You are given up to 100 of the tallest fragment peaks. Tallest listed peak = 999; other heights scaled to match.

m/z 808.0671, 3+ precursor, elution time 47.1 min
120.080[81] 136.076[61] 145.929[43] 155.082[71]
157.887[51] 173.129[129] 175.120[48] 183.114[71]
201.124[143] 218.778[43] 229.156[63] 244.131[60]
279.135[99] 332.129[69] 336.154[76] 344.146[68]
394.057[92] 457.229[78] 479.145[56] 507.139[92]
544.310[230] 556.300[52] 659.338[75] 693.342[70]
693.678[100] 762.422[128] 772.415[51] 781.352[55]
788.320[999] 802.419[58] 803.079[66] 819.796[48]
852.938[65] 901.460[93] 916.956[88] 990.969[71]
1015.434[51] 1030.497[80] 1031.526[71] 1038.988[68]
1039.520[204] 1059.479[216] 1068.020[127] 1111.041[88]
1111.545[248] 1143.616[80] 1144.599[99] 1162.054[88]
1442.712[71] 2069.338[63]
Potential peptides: {"VTSGPFEN[Deamidated]FEGIIEEIDPDKGK": "more likely than not", "VTSGPFENFEGIIEEIDPDKGK at M+1": "less likely"}
Either deamidation, or the instrument picked a heavier isotope.
Precursor neutral mass: 2421.179 Da
Interpreted peaks under the best match: 120.080 -> F immonium; 173.129 -> a2; 183.114 -> b2-H2O; 201.124 -> b2; 544.310 -> y5; 659.338 -> y6; 772.415 -> y7; 901.460 -> y8; 990.969 -> y17++; 1030.497 -> y9; 1039.520 -> y18++; 1059.479 -> y19-NH3++; 1068.020 -> y19++; 1111.545 -> y20++; 1162.054 -> y21++; 1442.712 -> y13

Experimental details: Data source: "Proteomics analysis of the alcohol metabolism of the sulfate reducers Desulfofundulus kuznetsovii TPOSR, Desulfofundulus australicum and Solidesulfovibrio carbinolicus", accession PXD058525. Conditions of this sample: organism: Desulfofundulus kuznetsovii; strain: TPOSR; material: cells; genotype: wild type; treatment: electron donor: butanol; dose: 5 mM; medium: sulfate basal medium with cobalt and vitamin B12; time: mid-exponential phase; setting: 55 °C. Protease for the digest: trypsin. Mass spectrometer: Orbitrap Exploris 480. Fragmentation method: HCD.